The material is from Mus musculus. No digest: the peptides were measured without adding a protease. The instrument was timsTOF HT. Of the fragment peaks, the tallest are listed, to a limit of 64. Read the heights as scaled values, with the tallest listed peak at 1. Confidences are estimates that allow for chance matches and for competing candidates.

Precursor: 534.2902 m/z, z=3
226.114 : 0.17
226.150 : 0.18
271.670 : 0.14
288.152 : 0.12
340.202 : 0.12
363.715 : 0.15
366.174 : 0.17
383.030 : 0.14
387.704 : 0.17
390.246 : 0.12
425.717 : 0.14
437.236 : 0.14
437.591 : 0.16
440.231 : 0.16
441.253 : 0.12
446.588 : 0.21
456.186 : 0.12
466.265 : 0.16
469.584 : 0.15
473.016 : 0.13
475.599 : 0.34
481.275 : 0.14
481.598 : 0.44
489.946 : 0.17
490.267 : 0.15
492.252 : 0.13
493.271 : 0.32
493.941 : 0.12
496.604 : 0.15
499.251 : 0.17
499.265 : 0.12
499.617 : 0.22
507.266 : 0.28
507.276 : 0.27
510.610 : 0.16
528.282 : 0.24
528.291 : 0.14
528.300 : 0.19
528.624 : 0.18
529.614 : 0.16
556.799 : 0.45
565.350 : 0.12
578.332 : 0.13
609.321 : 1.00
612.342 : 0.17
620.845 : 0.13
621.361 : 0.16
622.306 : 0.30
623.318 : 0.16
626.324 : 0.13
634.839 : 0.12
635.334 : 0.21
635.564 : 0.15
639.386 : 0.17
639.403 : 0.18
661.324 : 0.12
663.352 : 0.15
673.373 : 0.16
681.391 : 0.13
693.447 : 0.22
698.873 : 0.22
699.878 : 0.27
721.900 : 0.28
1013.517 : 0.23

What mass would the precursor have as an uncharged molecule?
Evaluating 3 × (m/z − 1.00728) gives 1599.849 Da.

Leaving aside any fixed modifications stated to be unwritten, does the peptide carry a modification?
No, none to report.

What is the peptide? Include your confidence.
  ASPKPGALKESSDKVS [0.99]

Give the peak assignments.
440.231 y8^2, 481.275 b5, 481.598 y14^3, 510.610 y15^3, 528.282 p-H2O^3, 528.624 p-NH3^3, 609.321 y12^2, 622.306 y6, 626.324 b13-NH3^2, 634.839 b13^2, 673.373 y13^2, 698.873 b14^2, 721.900 y14^2